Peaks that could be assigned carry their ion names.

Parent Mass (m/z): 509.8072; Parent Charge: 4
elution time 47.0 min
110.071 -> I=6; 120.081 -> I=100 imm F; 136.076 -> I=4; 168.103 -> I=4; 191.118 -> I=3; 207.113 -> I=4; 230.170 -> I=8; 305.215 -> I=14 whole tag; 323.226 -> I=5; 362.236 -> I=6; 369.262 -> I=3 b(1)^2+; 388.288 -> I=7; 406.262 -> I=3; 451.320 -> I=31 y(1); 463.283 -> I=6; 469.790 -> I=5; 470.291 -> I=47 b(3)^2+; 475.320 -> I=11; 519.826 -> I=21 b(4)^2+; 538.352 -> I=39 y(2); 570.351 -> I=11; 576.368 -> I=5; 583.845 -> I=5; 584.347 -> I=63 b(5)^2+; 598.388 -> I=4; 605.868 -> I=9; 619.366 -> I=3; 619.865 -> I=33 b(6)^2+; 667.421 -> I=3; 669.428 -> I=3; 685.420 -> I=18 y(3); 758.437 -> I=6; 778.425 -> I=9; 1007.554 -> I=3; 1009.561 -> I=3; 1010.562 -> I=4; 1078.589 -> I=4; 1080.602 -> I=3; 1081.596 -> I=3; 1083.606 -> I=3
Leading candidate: (+304.21)-K(+304.21)SDVEAIFSK(+304.21)
Estimated confidence: confident
Mods: a TMTpro tag on the N-terminus, a TMTpro tag on K1 and a TMTpro tag on K10
Monoisotopic mass: 2035.2135 Da
Mass error: -6.8 ppm
Backbone bonds with an ion: 8 of 9
Neutral mass: 2035.200 Da

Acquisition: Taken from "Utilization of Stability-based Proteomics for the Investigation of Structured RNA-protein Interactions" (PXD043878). The sample originates from Homo sapiens. Digested with trypsin. Spectra were recorded on Orbitrap Exploris 480 using HCD fragmentation.